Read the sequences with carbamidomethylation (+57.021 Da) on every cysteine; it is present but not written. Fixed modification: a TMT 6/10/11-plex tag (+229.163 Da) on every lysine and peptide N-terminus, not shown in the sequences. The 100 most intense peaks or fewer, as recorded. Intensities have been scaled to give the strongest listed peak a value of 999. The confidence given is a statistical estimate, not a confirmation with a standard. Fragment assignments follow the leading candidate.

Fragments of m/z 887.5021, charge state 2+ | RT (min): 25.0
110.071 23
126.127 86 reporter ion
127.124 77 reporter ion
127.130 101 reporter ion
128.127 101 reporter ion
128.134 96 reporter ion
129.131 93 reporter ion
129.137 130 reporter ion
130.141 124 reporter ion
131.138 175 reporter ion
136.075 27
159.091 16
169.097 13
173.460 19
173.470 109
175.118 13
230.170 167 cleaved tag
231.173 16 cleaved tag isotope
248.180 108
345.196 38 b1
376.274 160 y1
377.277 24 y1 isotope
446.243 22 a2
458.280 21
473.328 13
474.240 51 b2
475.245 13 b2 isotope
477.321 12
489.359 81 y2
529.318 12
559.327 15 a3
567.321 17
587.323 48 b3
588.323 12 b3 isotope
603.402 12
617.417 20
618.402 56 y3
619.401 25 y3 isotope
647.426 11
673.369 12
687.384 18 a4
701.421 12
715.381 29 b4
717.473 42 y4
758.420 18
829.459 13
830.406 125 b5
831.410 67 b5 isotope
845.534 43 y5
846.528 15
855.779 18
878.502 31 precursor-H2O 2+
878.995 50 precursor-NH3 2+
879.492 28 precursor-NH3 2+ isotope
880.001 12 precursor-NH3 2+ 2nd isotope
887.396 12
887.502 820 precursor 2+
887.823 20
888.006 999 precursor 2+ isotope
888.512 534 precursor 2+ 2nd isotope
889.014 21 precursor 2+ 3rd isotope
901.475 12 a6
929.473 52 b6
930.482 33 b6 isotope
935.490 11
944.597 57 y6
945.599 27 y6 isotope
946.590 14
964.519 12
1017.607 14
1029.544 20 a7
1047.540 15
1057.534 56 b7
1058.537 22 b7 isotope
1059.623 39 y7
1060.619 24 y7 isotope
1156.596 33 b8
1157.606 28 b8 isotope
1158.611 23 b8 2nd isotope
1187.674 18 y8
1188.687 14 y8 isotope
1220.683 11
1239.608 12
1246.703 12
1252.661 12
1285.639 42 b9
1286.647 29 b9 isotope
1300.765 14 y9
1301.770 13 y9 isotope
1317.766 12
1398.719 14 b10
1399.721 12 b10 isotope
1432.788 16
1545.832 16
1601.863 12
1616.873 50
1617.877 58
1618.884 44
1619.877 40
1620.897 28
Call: DELQDVQVELK (99%)
Calculated monoisotopic mass: 1772.9926 Da
Matched intensity: 84%
Protein's organism: Chaetomium thermophilum
Precursor neutral mass: 1772.990 Da
Stretches of unproven order: none

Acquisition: The material is from Thermochaetoides thermophila. Experimental condition: strain: CGMCC 3.17990; material: mycelium; medium: CCM medium; time: 3 days growth; temperature: 30, 50 and 55 °C mixed in one TMT set; fraction: 5. Cleaved with trypsin. The mass spectrometer used was Q Exactive Plus, with HCD as the fragmentation method.